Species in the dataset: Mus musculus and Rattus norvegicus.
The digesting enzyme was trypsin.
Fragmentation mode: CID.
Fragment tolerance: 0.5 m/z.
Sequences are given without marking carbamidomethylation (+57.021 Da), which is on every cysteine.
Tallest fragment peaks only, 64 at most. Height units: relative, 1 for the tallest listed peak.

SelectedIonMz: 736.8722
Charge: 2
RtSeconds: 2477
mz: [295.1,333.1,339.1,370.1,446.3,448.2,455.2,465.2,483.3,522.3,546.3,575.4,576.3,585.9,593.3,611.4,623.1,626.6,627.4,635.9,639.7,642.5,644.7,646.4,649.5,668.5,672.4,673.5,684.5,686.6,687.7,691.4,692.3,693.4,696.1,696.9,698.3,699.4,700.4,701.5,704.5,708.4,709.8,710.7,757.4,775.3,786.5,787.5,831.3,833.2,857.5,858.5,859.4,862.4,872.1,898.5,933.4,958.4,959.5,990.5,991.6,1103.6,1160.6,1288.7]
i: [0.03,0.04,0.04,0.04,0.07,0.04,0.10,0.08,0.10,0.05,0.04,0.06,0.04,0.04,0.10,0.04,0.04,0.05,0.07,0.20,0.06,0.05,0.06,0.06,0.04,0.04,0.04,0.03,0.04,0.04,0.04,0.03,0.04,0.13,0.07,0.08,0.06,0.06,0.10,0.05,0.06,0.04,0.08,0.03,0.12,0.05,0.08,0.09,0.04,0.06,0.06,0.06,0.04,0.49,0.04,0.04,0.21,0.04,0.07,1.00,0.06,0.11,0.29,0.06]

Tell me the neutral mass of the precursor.
Evaluating 2 × (m/z − 1.00728) gives 1471.730 Da.

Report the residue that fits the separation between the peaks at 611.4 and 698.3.
The spacing of 86.9 matches serine (S), whose residue mass is 87.0.

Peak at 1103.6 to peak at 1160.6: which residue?
The distance between the peaks is 57.0, which fits the residue mass of glycine (G), 57.0.

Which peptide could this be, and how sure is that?
1. SPQGLGAST[Formyl]AEISAR (85%)
2. anything else (15%)

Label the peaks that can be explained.
295.1 is b3-H2O; 333.1 is y3; 370.1 is b4; 446.3 is y4; 455.2 is a5; 465.2 is b5-H2O; 483.3 is b5; 522.3 is b6-H2O; 575.4 is y5; 593.3 is b7-H2O; 611.4 is b7; 635.9 is y13-H2O++; 646.4 is y6; 693.4 is y14++; 698.3 is b8; 757.4 is y7-H2O; 775.3 is y7; 862.4 is y8; 898.5 is b10; 933.4 is y9; 990.5 is y10; 991.6 is y10 13C; 1103.6 is y11; 1160.6 is y12; 1288.7 is y13

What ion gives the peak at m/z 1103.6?
m/z 1103.6 corresponds to y11, i.e. the last 11 residues (LGASTAEISAR), charge 1+.

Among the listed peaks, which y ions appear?
y3, y4, y5, y6, y7, y8, y9, y10, y11, y12, y13 and y14.

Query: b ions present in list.
b4, b5, b7, b8 and b10.